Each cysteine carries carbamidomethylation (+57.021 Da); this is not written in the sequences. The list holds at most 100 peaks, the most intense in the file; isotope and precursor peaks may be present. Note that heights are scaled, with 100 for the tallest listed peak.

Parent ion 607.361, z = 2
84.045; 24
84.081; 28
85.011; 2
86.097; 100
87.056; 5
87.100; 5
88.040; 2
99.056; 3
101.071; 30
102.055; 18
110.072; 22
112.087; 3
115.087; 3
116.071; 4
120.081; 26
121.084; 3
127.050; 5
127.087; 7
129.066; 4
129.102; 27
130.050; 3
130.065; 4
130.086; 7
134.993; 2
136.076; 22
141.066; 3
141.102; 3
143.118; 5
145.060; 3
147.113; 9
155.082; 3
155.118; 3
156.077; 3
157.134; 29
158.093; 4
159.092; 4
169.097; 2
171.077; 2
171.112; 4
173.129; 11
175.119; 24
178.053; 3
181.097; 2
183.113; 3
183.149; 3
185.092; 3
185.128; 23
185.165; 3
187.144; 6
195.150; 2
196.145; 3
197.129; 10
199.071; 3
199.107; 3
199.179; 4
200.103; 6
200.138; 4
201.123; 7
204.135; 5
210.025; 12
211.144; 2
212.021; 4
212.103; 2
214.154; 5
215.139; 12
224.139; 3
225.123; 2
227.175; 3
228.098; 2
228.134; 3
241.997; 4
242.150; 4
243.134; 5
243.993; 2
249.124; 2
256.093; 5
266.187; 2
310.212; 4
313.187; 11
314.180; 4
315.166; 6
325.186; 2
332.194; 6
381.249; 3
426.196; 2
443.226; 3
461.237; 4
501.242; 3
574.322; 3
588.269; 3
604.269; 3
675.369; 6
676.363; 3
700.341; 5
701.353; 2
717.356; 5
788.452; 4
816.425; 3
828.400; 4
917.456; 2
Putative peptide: LAQLITLEQGK (0.99)
Mods: none | Calculated monoisotopic mass: 1212.7078 Da | Backbone bonds with an ion: 9 of 10 | Measured neutral mass: 1212.707 Da | Order taken from the database: L1-A2
Fragment annotation: imm E-H2O 84.045; imm K-NH3 84.081; imm L/I 86.097; imm L/I+i 87.100; imm Q 101.071; imm E 102.055; y1-H2O 129.102; y1-NH3 130.086; y1 147.113; a2 157.134; b2 185.128; y2 204.135; b3 313.187; y3-H2O 314.180; y3-NH3 315.166; y3 332.194; y4-H2O 443.226; y4 461.237; y5 574.322; y6 675.369; y7 788.452

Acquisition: Digestion: trypsin. Precursor fragmentation: HCD.